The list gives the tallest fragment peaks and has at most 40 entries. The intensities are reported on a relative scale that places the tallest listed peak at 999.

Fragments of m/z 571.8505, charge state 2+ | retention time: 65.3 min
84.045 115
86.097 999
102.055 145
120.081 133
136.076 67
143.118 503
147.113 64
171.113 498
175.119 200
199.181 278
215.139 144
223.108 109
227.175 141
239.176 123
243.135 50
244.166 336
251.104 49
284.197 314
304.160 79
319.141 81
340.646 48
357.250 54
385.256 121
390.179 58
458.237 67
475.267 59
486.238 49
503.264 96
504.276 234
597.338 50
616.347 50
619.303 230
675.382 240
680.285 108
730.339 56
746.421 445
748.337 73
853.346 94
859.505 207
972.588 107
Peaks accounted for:
* 147.113 = y1+
* 244.166 = y2+
* 357.250 = y3+
* 675.382 = y6+
* 746.421 = y7+
* 859.505 = y8+
* 972.588 = y9+
* 171.113 = b2+
* 284.197 = b3+
* 143.118 = a2+
* 199.181 = int(LL-CO)
* 227.175 = int(LL)
* 319.141 = int(GFN)
* 390.179 = int(AGFN)
* 86.097 = immonium L/I
* 120.081 = immonium F
Match: AVLLAGFNLPK
Est. probability: 99%
Calculated monoisotopic mass: 1141.6859 Da
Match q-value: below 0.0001
Order not shown by the fragments: A1-V2, G6-N8

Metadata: The biological material was derived from Drosophila melanogaster. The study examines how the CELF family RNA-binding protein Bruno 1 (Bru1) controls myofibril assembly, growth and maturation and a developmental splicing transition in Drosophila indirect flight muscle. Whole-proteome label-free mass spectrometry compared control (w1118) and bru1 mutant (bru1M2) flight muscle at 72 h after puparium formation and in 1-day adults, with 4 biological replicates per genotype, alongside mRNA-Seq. Conditions of this sample: material: flight muscle. Proteolysis was carried out with trypsin. For these measurements the instrument was Q Exactive HF and fragmentation was done by HCD.